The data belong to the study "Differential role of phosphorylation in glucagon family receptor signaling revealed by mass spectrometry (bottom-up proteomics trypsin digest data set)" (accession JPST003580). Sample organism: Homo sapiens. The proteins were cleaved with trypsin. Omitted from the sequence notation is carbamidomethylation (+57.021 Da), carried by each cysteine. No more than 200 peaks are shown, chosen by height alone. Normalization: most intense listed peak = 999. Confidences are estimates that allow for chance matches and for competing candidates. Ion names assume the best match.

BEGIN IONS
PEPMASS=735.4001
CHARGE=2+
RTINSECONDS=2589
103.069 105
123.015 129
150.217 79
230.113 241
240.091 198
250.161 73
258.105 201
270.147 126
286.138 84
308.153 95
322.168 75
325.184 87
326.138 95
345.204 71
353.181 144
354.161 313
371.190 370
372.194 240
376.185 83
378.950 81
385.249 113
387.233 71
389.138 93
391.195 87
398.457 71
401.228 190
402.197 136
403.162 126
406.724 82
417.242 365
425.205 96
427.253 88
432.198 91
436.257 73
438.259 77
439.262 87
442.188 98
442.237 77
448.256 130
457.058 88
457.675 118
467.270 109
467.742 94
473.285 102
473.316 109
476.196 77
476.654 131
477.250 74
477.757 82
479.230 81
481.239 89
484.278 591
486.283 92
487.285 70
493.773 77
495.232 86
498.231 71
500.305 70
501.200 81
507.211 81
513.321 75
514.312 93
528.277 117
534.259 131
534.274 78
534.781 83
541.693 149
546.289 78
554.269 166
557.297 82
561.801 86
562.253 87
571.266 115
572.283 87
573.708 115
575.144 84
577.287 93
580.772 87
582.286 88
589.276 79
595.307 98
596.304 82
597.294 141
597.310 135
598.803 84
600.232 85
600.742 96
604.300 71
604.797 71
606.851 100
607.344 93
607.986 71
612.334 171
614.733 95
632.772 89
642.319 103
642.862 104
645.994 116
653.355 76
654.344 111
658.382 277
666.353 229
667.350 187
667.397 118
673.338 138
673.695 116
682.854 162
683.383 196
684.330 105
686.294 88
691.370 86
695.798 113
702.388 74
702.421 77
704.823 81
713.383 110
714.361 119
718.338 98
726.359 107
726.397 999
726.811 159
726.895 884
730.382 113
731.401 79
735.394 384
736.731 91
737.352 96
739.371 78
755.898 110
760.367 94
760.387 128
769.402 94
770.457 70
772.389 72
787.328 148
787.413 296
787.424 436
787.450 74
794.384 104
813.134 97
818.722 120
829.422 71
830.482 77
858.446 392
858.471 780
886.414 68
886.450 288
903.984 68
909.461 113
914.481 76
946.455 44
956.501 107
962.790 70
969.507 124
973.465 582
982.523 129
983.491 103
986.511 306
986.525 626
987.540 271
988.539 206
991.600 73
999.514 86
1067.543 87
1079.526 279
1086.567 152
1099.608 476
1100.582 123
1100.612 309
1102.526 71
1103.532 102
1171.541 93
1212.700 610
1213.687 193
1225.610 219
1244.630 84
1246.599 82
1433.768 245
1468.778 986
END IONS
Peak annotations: [(230.113, "a2"), (258.105, "b2"), (353.181, "b3-H2O"), (354.161, "b3-NH3"), (371.190, "b3"), (417.242, "y4"), (484.278, "b4"), (493.773, "y9++"), (528.277, "y5-NH3"), (595.307, "b5-NH3"), (606.851, "y11++"), (612.334, "b5"), (658.382, "y6"), (666.353, "b6-NH3"), (667.350, "b6-NH3 isotope"), (683.383, "b6"), (726.397, "p-H2O++"), (726.895, "p-H2O++ isotope"), (787.424, "y7"), (858.471, "y8"), (969.507, "y9-NH3"), (986.525, "y9"), (1099.608, "y10"), (1100.612, "y10 isotope"), (1212.700, "y11")]
Putative IDs:
1. QELIQAEIQNGVK: 99%
PTMs: none
Precursor mass error: -2.0 ppm
Matched intensity: 33%
Protein match: Aminoacyl tRNA synthase complex-interacting multifunctional protein 1 (AIMP1, Q12904)
Protein's organism: Homo sapiens